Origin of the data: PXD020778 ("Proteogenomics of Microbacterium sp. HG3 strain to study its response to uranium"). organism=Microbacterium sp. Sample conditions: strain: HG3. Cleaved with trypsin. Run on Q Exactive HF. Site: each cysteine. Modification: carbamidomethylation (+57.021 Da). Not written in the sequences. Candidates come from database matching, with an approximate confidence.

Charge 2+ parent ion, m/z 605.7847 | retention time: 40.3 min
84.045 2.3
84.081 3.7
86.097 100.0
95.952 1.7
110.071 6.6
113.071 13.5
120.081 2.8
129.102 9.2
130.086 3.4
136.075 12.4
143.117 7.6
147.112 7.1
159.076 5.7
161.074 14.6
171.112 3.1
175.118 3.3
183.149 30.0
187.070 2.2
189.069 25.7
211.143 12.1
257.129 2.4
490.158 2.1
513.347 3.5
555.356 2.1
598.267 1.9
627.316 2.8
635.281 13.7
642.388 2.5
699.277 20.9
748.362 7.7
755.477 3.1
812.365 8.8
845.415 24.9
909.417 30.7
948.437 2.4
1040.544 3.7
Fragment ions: 147.112 = y1 | 699.277 = y6 | 812.365 = y7 | 909.417 = y8 | 189.069 = b2 | 129.102 = y1-18 | 130.086 = y1-17 | 635.281 = y6-64 | 748.362 = y7-64 | 845.415 = y8-64 | 161.074 = a2 | 143.117 = int LG-28 | 171.112 = int LG | 183.149 = int IP-28 | 211.143 = int IP | 84.081 = imm K-17 | 86.097 = imm L/I
Sequence: GMIPLGSCTM[+15.9949]K
P(correct): 99%
Mods: oxidation on M10; Calculated monoisotopic mass: 1209.5556 Da; Bonds covered: 5 of 10; Order not shown by the fragments: G1-M2, G6-M10